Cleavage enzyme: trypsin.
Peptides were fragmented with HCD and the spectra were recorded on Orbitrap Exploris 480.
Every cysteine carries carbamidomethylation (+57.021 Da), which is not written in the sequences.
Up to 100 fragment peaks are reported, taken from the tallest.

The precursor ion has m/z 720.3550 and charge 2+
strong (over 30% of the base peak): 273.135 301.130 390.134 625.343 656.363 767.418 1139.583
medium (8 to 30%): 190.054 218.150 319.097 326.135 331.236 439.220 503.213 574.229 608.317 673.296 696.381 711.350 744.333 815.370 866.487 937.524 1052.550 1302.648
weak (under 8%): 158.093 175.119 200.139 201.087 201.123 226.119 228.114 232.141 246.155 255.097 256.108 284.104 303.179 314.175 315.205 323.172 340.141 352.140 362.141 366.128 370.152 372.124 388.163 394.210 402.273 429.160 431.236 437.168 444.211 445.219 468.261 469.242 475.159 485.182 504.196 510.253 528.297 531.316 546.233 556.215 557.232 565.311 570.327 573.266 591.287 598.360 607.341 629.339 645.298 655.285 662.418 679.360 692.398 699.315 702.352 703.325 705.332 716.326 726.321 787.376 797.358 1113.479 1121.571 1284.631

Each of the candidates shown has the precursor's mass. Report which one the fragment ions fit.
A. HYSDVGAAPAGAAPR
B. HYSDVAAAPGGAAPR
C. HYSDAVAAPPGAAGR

C - HYSDAVAAPPGAAGR. Matched b and y ions: 7 for A, 14 for B and 18 for C.

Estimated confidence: confident
Annotation:
158.093 y1-NH3
175.119 y1
226.119 internal PGA
232.141 y2
273.135 a2
301.130 b2
303.179 y3
323.172 internal APPG
366.128 internal YSD
370.152 b3-H2O
388.163 b3
394.210 internal PPGAA
431.236 y5
437.168 internal YSDA
485.182 b4-H2O
546.233 a5
556.215 b5-H2O
574.229 b5
608.317 y7-NH3
625.343 y7
645.298 a6
655.285 b6-H2O
673.296 b6
679.360 y8-NH3
696.381 y8
711.350 parent-H2O²⁺
726.321 b7-H2O
744.333 b7
767.418 y9
787.376 a8
797.358 b8-H2O
815.370 b8
866.487 y10
937.524 y11
1052.550 y12
1121.571 y13-H2O
1139.583 y13
1284.631 y14-H2O
1302.648 y14